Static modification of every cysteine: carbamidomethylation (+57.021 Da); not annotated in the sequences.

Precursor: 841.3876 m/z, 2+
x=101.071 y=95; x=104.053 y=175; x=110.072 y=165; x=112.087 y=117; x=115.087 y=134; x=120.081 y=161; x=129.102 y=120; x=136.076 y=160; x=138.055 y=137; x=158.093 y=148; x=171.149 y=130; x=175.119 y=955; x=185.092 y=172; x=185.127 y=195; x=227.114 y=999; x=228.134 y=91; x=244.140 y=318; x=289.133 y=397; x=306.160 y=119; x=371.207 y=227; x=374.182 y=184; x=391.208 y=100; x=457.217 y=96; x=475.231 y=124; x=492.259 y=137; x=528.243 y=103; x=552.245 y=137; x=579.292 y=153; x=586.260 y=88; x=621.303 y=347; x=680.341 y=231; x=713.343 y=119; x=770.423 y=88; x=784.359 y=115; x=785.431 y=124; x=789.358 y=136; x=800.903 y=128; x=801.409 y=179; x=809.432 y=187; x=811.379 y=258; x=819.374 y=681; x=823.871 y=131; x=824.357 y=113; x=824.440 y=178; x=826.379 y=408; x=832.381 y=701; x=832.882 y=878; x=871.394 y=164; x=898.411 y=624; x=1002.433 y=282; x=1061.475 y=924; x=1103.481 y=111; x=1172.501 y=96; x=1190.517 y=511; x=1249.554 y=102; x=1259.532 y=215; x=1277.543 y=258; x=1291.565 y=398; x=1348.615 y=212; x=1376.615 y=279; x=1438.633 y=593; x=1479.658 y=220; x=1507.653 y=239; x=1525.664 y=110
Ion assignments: 175.12 (y1 +R) | 306.16 (y2 +M) | 579.29 (y5 +SSV) | 680.34 (y6 +T) | 811.38 (y7 +M) | 898.41 (y8 +S) | 1061.48 (y9 +Y) | 1291.57 (y11 +TE) | 1438.63 (y12 +F) | 244.14 (b2 +SR) | 391.21 (b3 +F) | 492.26 (b4 +T) | 621.30 (b5 +E) | 784.36 (b6 +Y) | 871.39 (b7 +S) | 1002.43 (b8 +M) | 1103.48 (b9 +T) | 552.25 (b9++) | 1190.52 (b10 +S) | 1277.54 (b11 +S) | 1376.62 (b12 +V) | 1507.65 (b13 +M) | 158.09 (y1-NH3) | 289.13 (y2-NH3) | 789.36 (y13-NH3++) | 227.11 (b2-NH3) | 374.18 (b3-NH3) | 475.23 (b4-NH3) | 1172.50 (b10-H2O) | 1259.53 (b11-H2O) | 1249.55 (a11) | 1348.62 (a12) | 1479.66 (a13) | 832.38 (precursor-H2O++) | 104.05 (imm. M) | 112.09 (imm. R-NH3) | 120.08 (imm. F) | 136.08 (imm. Y) | 832.88 (precursor-H2O++ iso1)
Top candidate: SRFTEYSMTSSVMR
Estimated confidence: 99%
Elemental formula: C70H112N20O24S2
Theoretical neutral mass: 1680.7600 Da
Error: +0.4 ppm
Matched intensity: 75%
Bonds covered: 12 of 13
Residues the ladder does not order: S1-R2

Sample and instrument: Organism(s): Homo sapiens. Cleaved with trypsin. Fragmentation used: HCD.